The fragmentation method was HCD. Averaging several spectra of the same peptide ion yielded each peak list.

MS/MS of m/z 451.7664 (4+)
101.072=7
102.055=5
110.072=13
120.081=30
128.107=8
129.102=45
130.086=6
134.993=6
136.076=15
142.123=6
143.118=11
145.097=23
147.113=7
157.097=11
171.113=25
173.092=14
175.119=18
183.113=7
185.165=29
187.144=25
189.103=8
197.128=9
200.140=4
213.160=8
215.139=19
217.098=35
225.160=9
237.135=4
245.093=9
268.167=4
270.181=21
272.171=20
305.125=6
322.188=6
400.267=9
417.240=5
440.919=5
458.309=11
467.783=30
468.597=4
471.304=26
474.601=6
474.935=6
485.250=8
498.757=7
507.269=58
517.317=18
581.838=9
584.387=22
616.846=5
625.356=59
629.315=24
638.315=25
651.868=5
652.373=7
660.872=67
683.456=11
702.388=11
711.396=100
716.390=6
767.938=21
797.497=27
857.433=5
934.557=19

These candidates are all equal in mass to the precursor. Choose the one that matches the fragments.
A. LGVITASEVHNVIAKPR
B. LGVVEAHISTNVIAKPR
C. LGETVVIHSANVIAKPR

The answer is A.

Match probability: 0.99
Interpreted peaks:
102.055 → E immonium
110.072 → H immonium
129.102 → int. GV-CO
143.118 → a(2)
145.097 → int. TA-CO
157.097 → int. GV
171.113 → b(2)
173.092 → int. TA
175.119 → y(1)
185.165 → int. VI-CO
187.144 → int. IT-CO
197.128 → int. IT-H2O
200.140 → int. AK
213.160 → int. VI
215.139 → int. IT
237.135 → int. VH
270.181 → b(3)
272.171 → y(2)
400.267 → y(3)
417.240 → y(11)+++
440.919 → y(12)+++
467.783 → y(8)++
471.304 → y(4)
474.601 → y(13)+++
474.935 → y(13)+++ 13C
517.317 → y(9)++
581.838 → y(10)++
584.387 → y(5)
616.846 → y(11)-NH3++
625.356 → y(11)++
651.868 → y(12)-H2O++
652.373 → y(12)-H2O++ 13C
660.872 → y(12)++
683.456 → y(6)
702.388 → y(13)-H2O++
711.396 → y(13)++
767.938 → y(14)++
797.497 → y(7)
934.557 → y(8)